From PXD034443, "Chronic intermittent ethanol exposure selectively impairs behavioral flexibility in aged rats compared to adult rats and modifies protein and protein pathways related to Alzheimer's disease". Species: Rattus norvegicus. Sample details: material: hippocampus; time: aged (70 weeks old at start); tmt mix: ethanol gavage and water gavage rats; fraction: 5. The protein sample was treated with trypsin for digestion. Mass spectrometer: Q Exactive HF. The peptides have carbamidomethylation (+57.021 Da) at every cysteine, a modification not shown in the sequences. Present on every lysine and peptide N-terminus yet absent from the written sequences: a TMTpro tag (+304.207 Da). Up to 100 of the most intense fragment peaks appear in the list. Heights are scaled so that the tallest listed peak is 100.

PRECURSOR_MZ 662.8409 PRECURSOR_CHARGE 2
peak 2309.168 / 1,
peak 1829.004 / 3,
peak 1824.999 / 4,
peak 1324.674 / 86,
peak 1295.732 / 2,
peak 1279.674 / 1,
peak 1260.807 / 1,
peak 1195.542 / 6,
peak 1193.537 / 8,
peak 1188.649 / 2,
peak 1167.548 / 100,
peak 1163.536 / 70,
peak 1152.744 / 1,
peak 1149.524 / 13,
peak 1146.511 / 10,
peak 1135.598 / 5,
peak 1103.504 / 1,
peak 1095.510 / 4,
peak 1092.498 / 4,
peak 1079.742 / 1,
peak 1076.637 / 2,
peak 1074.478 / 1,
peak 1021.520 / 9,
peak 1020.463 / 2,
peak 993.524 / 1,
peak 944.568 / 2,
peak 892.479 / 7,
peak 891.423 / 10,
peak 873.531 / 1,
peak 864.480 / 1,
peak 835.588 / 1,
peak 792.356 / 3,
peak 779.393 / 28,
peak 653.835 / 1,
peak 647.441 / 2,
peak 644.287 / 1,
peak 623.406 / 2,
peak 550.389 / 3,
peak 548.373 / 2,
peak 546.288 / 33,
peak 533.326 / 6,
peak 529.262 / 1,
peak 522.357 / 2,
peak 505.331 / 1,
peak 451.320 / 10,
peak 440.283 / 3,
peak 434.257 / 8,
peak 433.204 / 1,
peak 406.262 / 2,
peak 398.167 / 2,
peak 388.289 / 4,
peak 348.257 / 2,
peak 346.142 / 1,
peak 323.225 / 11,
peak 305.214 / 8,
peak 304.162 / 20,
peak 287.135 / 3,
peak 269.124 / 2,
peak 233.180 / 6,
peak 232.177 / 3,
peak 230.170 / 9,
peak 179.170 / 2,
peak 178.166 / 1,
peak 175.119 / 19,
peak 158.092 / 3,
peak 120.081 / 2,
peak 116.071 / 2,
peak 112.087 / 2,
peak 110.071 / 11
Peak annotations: 175.12 -> y1 +R; 304.16 -> y2 +E; 433.20 -> y3 +E; 546.29 -> y4 +L; 792.36 -> y6 +MD; 891.42 -> y7 +V; 434.26 -> b1 +E; 533.33 -> b2 +V; 779.39 -> b4 +MD; 892.48 -> b5 +L; 1021.52 -> b6 +E; 158.09 -> y1-NH3; 287.14 -> y2-NH3; 529.26 -> y4-NH3; 644.29 -> y5-NH3; 406.26 -> a1; 505.33 -> a2; 864.48 -> a5; 993.52 -> a6; 653.84 -> precursor-H2O++; 1324.67 -> precursor; 346.14 -> internal VMD; 112.09 -> imm R-NH3; 305.21 -> intact tag
ID: EVMDLEER
How sure: confident, 99%
Mods: only the fixed ones
Elemental formula: C49[13C]7H94N12[15N]2O20S
Calculated monoisotopic mass: 1323.6665 Da
Precursor mass error: +0.6 ppm
Matched intensity: 44%
Bonds covered: 6 of 7
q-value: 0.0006
Taxon: Rattus norvegicus
Measured neutral mass: 1323.667 Da
Residues whose order the peaks leave open: M3-D4